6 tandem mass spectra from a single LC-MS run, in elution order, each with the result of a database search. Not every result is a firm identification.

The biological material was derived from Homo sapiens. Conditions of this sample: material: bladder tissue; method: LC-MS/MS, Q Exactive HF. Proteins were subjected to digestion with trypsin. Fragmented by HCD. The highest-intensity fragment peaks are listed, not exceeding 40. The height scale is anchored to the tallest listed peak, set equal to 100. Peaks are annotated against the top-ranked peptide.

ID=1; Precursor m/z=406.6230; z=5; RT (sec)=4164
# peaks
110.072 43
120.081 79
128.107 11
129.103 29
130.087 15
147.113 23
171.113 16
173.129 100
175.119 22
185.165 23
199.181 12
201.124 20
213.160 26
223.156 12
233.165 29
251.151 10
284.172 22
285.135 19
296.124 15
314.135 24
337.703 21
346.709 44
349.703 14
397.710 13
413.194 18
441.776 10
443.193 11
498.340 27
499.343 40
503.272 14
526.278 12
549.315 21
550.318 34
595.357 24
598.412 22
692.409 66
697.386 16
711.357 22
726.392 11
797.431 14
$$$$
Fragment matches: 147.113 (y1 +K), 284.172 (y2 +H), 595.357 (y5 +PTI), 692.409 (y6 +P), 346.709 (y6^2), 503.272 (y9^2 +PTD), 201.124 (b2 +SI), 726.392 (b6), 797.431 (b7 +A), 129.103 (y1-H2O), 130.087 (y1-NH3), 337.703 (y6-H2O^2), 173.129 (a2), 223.156 (internal-IH-CO), 251.151 (internal-IH), 285.135 (internal-FH), 296.124 (internal-PTD-H2O), 314.135 (internal-PTD), 413.194 (internal-FHQ), 526.278 (internal-IFHQ), 110.072 (imm(H)), 120.081 (imm(F))
Proposed peptides: {"SIFHQLANLPTDPPTIHK": "90%"}

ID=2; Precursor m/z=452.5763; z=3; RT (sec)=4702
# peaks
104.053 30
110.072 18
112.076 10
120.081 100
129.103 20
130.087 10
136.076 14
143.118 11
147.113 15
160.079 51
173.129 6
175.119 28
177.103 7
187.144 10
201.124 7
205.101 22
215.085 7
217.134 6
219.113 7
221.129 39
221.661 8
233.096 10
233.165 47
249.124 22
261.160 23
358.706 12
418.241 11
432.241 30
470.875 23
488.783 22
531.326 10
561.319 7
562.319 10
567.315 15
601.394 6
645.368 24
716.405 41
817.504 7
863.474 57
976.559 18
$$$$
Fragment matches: 175.119 (y1 +R), 418.241 (y3 +KD), 531.326 (y4 +L), 645.368 (y5 +N), 716.405 (y6 +A), 358.706 (y6^2), 863.474 (y7 +F), 432.241 (y7^2), 976.559 (y8 +L), 488.783 (y8^2), 562.319 (y9^2 +F), 233.096 (b2 +MT), 215.085 (b2-H2O), 205.101 (a2), 219.113 (internal-FA), 221.129 (internal-TF-CO), 233.165 (internal-FL-CO), 249.124 (internal-TF), 261.160 (internal-FL), 104.053 (imm(M)), 120.081 (imm(F))
Proposed peptides: {"MTFLFANLKDR": "99%"}

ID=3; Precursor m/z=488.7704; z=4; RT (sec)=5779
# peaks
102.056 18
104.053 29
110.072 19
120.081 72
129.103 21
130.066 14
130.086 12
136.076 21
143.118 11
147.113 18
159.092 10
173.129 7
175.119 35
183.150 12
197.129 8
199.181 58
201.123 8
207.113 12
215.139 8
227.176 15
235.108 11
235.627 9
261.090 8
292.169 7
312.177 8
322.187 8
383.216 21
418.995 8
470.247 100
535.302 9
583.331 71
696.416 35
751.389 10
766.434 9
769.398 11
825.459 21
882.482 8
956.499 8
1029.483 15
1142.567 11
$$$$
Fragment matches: 175.119 (y1 +R), 312.177 (y2 +H), 383.216 (y3 +A), 470.247 (y4 +S), 235.627 (y4^2), 583.331 (y5 +L), 292.169 (y5^2), 696.416 (y6 +L), 825.459 (y7 +E), 956.499 (y8 +M), 227.176 (b2 +LL), 199.181 (a2), 173.129 (internal-LS-CO), 201.123 (internal-LS), 207.113 (internal-SF-CO), 235.108 (internal-SF), 261.090 (internal-ME), 322.187 (internal-ALH), 102.056 (imm(E)), 104.053 (imm(M)), 110.072 (imm(H)), 120.081 (imm(F))
Proposed peptides: {"LLALHNVSFMELLSAHR with an M+1 precursor": "90%"}

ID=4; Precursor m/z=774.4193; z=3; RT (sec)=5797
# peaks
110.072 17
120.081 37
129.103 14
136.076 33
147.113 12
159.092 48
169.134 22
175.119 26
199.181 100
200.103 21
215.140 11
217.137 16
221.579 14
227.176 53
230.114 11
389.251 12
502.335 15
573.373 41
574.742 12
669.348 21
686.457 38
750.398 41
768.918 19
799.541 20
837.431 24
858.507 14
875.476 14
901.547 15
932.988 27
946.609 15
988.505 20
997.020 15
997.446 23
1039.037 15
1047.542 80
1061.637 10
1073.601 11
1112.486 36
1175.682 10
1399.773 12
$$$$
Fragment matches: 175.119 (y1 +R), 389.251 (y3 +LT), 502.335 (y4 +I), 573.373 (y5 +A), 686.457 (y6 +L), 799.541 (y7 +L), 946.609 (y8 +F), 1061.637 (y9 +D), 1175.682 (y10 +N), 1399.773 (y12 +SH), 768.918 (y13^2 +H), 875.476 (y15^2 +NV), 932.988 (y16^2 +D), 997.020 (y17^2 +Q), 1047.542 (y18^2 +T), 227.176 (b2 +LL), 988.505 (y17-NH3^2), 1039.037 (y18-NH3^2), 199.181 (a2), 215.140 (internal-LT), 230.114 (internal-TQ), 110.072 (imm(H)), 120.081 (imm(F))
Proposed peptides: {"LLTQDNVHSHNDFLLAILTR with an M+1 precursor": "90%"}

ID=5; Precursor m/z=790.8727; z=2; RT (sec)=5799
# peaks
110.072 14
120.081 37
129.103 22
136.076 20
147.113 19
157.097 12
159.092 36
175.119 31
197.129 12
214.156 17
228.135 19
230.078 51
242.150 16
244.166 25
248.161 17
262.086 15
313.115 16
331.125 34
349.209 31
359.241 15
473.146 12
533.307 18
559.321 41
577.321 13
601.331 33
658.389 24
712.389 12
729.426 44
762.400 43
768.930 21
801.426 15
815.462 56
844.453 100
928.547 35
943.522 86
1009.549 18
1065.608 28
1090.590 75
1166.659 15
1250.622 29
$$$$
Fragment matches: 175.119 (y1 +R), 359.241 (y3 +LA), 559.321 (y5 +AE), 658.389 (y6 +V), 729.426 (y7 +A), 844.453 (y8 +D), 943.522 (y9 +V), 1090.590 (y10 +F), 1250.622 (y11 +C(cam)), 230.078 (b2 +N(deam)N), 331.125 (b3 +T), 313.115 (b3-H2O), 473.146 (b4-H2O), 242.150 (internal-AVA), 262.086 (internal-TC(cam)), 120.081 (imm(F))
Proposed peptides: {"N(deam)NTC(cam)FVDAVAELAR": "60%", "NN(deam)TC(cam)FVDAVAELAR": "40%"}

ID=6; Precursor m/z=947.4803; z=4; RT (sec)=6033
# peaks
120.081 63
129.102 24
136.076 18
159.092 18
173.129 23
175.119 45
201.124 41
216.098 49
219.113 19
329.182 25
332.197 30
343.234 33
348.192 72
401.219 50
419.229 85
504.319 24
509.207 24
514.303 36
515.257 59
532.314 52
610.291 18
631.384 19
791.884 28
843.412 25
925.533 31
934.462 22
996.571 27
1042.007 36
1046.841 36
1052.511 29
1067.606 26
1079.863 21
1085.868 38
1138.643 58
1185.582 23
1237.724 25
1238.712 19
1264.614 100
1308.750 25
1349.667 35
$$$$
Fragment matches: 175.119 (y1 +R), 515.257 (y4 +PQD), 791.884 (y13^2), 934.462 (y15^2 +WV), 1042.007 (y17^2 +SQ), 1185.582 (y20^2 +SSL), 1264.614 (y22^2 +GT), 843.412 (y22^3), 1349.667 (y24^2 +GI), 1052.511 (y29^3), 201.124 (b2 +SL), 348.192 (b3 +F), 419.229 (b4 +A), 532.314 (b5 +L), 631.384 (b6 +V), 401.219 (b4-H2O), 514.303 (b5-H2O), 173.129 (a2), 504.319 (a5), 216.098 (internal-TN), 219.113 (internal-FA), 329.182 (internal-LSQ), 332.197 (internal-LFA), 120.081 (imm(F)), 159.092 (imm(W))
Proposed peptides: {"SLFALVGTNGQGIGTSSLSQWVHAC(cam)DTLELKPQDR with an M+1 precursor": "90%"}